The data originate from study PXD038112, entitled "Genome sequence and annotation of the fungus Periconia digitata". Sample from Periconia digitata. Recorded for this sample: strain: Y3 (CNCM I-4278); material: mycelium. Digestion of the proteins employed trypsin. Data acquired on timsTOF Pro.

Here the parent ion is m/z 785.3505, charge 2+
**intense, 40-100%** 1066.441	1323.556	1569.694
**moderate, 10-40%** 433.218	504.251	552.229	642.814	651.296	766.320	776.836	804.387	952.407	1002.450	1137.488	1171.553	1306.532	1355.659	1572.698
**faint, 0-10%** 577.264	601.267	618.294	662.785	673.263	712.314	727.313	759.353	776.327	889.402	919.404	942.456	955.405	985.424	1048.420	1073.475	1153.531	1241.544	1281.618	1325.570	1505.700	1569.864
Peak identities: 552.229 y4 | 651.296 y5 +V | 766.320 y6 +D | 952.407 y7 +W | 1066.441 y8 +N | 1137.488 y9 +A | 1323.556 y10 +W | 433.218 b3 +FVW | 504.251 b4 +A | 618.294 b5 +N | 804.387 b6 +W | 919.404 b7 +D | 1002.450 y8-CH4SO | 1048.420 y8-H2O | 1073.475 y9-CH4SO | 1306.532 y10-NH3 | 601.267 b5-NH3 | 776.836 p-NH3++ | 1569.694 p
Peptide call: FVWANWDVEEM(ox)K
Confidence in the match: near certain
Modified residues: oxidation on M11; Elemental formula: C73H100N16O21S; Monoisotopic mass: 1568.6970 Da; Mass error: -6.7 ppm; Backbone bonds with an ion: 7 of 11; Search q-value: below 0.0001; Protein match: NAD(P)-binding protein (PDIGIT_LOCUS2719, A0A9W4XR56); Position in protein: 263-274; Observed mass: 1568.686 Da